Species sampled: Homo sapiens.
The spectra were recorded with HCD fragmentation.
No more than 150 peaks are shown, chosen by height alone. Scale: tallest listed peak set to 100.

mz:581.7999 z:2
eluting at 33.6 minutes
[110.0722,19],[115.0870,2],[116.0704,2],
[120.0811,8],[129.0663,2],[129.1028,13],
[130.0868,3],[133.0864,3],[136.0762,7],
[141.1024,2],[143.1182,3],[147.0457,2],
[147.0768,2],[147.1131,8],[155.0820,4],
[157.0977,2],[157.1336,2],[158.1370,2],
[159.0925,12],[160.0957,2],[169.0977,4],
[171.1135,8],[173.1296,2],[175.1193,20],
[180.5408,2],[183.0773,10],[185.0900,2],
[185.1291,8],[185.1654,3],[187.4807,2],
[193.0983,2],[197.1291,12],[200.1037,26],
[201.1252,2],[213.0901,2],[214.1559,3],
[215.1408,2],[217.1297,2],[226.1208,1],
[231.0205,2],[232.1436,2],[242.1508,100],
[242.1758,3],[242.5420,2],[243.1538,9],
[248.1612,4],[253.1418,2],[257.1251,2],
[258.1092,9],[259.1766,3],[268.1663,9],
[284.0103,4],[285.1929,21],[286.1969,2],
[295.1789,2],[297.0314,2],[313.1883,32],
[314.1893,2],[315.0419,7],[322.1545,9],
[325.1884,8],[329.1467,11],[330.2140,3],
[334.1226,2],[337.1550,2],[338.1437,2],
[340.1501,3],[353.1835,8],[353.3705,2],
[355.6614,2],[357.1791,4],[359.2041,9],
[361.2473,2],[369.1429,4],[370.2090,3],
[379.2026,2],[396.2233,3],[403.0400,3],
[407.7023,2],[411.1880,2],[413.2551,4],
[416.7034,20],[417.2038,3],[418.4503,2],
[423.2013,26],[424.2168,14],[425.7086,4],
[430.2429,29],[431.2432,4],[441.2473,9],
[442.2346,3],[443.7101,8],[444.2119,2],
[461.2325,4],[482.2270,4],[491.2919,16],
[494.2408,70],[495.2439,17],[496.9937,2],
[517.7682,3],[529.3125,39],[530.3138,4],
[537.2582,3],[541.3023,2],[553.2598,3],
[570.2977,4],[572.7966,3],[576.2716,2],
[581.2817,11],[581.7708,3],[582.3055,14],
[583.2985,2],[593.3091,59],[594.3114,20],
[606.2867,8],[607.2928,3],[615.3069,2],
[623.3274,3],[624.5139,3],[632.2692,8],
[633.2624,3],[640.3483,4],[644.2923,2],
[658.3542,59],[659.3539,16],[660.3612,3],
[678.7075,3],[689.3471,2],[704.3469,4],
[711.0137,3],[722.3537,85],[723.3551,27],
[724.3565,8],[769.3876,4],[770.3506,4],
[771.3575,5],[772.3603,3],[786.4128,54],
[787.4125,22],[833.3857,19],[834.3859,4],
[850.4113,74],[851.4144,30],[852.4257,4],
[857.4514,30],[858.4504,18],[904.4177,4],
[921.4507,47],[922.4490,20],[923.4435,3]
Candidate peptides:
1) AGLAQEVATM(+15.99)R	0.99
Mods: oxidation on M10
Chemical formula: C47H83N15O17S
Precursor mass error: +3.5 ppm
Share of listed intensity explained: 76%
Source protein: Protein KRBA1 (KRBA1, A5PL33)
Position in protein: 822-832
Species: Homo sapiens
Neutral mass: 1161.585 Da
Fragment ions:
| m/z | ion |
|---|---|
| 175.12 | y1 |
| 322.15 | y2 |
| 423.20 | y3 |
| 494.24 | y4 |
| 593.31 | y5 |
| 722.35 | y6 |
| 850.41 | y7 |
| 425.71 | y7++ |
| 921.45 | y8 |
| 461.23 | y8++ |
| 517.77 | y9++ |
| 129.07 | b2 |
| 242.15 | b3 |
| 313.19 | b4 |
| 441.25 | b5 |
| 359.20 | y3-CH4SO |
| 430.24 | y4-CH4SO |
| 529.31 | y5-CH4SO |
| 658.35 | y6-CH4SO |
| 704.35 | y6-H2O |
| 786.41 | y7-CH4SO |
| 833.39 | y7-NH3 |
| 416.70 | y7-H2O++ |
| 857.45 | y8-CH4SO |
| 904.42 | y8-NH3 |
| 295.18 | b4-H2O |
| 424.22 | b5-NH3 |
| 553.26 | b6-NH3 |
| 214.16 | a3 |
| 285.19 | a4 |
| 413.26 | a5 |
| 572.80 | precursor-H2O++ |
| 143.12 | GL-CO internal |
| 157.13 | LA-CO internal |
| 171.11 | GL internal |
| 185.13 | LA internal |
| 200.10 | AQ internal |
| 258.11 | QE internal |
| 329.15 | AQE internal |
| 357.18 | QEV internal |
| 370.21 | GLAQ internal |
| 442.23 | LAQE internal |
| 243.15 | b3 13C |
| 286.20 | a4 13C |
| 314.19 | b4 13C |
| 417.20 | y7-H2O++ 13C |
| 431.24 | y4-CH4SO 13C |
| 495.24 | y4 13C |
| 530.31 | y5-CH4SO 13C |
| 594.31 | y5 13C |
| 659.35 | y6-CH4SO 13C |
| 660.36 | y6-CH4SO 13C2 |
| 723.36 | y6 13C |
| 724.36 | y6 13C2 |
| 787.41 | y7-CH4SO 13C |
| 834.39 | y7-NH3 13C |
| 851.41 | y7 13C |
| 858.45 | y8-CH4SO 13C |
| 922.45 | y8 13C |